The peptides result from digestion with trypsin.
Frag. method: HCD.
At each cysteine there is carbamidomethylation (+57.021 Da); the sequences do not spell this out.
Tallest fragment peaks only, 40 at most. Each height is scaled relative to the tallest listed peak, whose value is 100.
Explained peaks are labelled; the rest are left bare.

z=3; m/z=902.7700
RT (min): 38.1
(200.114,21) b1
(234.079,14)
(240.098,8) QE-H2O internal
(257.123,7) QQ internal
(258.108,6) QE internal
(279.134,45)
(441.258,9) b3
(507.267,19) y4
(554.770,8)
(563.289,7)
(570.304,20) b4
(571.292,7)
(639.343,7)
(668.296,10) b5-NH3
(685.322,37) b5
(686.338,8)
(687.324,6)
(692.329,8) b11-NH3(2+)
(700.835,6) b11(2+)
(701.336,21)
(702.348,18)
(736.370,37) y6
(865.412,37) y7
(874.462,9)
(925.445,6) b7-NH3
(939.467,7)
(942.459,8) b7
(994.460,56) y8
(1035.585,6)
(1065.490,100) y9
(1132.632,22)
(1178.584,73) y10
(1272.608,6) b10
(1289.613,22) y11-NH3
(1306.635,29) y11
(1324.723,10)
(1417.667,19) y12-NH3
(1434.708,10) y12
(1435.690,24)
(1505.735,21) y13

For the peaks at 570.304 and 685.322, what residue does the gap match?
For a gap of 115.018, the match is aspartate (D), with residue mass 115.027.

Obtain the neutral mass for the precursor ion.
2705.288 Da, where the mass equals 3 times (m/z − 1.00728).

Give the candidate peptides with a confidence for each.
#1 (carb)-RLQEDKEQMAQQLAEETQGFQR - 99%

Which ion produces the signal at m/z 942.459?
The peak at m/z 942.459 comes from b7, that is, the first 7 residues (RLQEDKE), charge 1+.

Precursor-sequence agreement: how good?
m/z (calc) = 902.7682; error = +2.0 ppm.

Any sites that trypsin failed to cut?
2: after R1 and K6.